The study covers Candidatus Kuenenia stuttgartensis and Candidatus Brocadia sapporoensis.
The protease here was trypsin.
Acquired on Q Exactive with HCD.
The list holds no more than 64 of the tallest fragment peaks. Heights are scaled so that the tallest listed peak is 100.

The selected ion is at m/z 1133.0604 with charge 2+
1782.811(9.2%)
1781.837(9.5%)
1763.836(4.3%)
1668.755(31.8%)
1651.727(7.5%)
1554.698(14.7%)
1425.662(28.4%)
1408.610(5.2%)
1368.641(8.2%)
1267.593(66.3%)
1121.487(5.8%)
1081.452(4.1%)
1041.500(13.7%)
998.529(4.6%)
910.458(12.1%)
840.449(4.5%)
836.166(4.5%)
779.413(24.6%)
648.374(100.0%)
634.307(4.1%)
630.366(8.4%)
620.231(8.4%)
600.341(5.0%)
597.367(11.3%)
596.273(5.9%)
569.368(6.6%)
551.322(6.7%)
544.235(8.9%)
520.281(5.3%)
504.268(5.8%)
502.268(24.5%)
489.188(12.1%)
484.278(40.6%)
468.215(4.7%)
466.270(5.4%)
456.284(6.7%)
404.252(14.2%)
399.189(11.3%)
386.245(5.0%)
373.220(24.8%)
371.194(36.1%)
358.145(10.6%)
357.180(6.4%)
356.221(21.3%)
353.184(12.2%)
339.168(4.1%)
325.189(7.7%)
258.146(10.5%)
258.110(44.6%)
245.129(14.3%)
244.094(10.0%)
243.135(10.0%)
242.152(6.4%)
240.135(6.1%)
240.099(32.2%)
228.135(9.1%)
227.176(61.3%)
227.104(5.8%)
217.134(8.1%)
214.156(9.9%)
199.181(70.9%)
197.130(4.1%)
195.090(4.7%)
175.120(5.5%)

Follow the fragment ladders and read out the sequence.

For precursor m/z 1133.0604 and charge 2+: neutral mass 2264.106 Da.

y series from the C-terminal end, starting value H2O + H+ (19.018):
y(n) 404.252: +385.234 = a gap, not read here
y(n) 551.322: +147.070 = F
y(n) 648.374: +97.052 = P
y(n) 779.413: +131.039 = M
y(n) 910.458: +131.045 = M
y(n) 1041.500: +131.042 = M
y(n) 1267.593: +226.093 = a gap that could be E + P
y(n) 1368.641: +101.048 = T
y(n) 1425.662: +57.021 = G
y(n) 1554.698: +129.036 = E
y(n) 1668.755: +114.057 = N
y(n) 1781.837: +113.082 = L/I
What remains between the final y ion and the whole peptide (MH+)? 483.28 = a gap, not read here

b series | from N-terminus | start H+ (1.007):
b2 227.176: +226.169 = a mass that would fit L/I + L/I
b3 356.221: +129.045 = E
b4 484.278: +128.057 = Q
b5 597.367: +113.089 = L/I
b7 840.449: +243.082 = a gap that could be D + Q, or E + N, or G + W
b9 998.529: +158.080 = a gap that could be A + S, or G + T

From these steps alone: [226.169]EQLNEGT[226.093]MMMPF[385.234]. L stands for leucine or isoleucine, which have the same mass.

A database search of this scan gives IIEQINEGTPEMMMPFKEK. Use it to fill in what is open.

226.169 Da is II, whose residues add up to 226.168.
226.093 Da is PE, whose residues add up to 226.095.
385.234 Da is KEK, whose residues add up to 385.233.
Peptide mass: 2264.089 Da (calculated).

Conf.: 0.99
Peaks accounted for: a2 at 199.181; QI-CO internal at 214.156; PF-CO internal at 217.134; PE internal at 227.104; b2 at 227.176; IN internal at 228.135; EQ-H2O internal at 240.099; QI internal at 242.152; IE internal at 243.135; NE internal at 244.094; PF internal at 245.129; EQ internal at 258.110; y2-H2O at 258.146; INE-H2O internal at 339.168; IEQ-H2O internal at 353.184; b3 at 356.221; INE internal at 357.180; PEM internal at 358.145; IEQ internal at 371.194; y3-H2O at 386.245; y3 at 404.252; a4 at 456.284; b4-H2O at 466.270; b4 at 484.278; PEMM internal at 489.188; PFKE internal at 502.268; MPFK internal at 504.268; y4 at 551.322; a5 at 569.368; b5 at 597.367; PEMMM internal at 620.231; y5-H2O at 630.366; y10 2+ at 634.307; y5 at 648.374; y6 at 779.413; b7 at 840.449; y7 at 910.458; b9 at 998.529; y8 at 1041.500; y10 at 1267.593; y11 at 1368.641; y12 at 1425.662; y13 at 1554.698; y14-NH3 at 1651.727; y14 at 1668.755; y15-H2O at 1763.836; y15 at 1781.837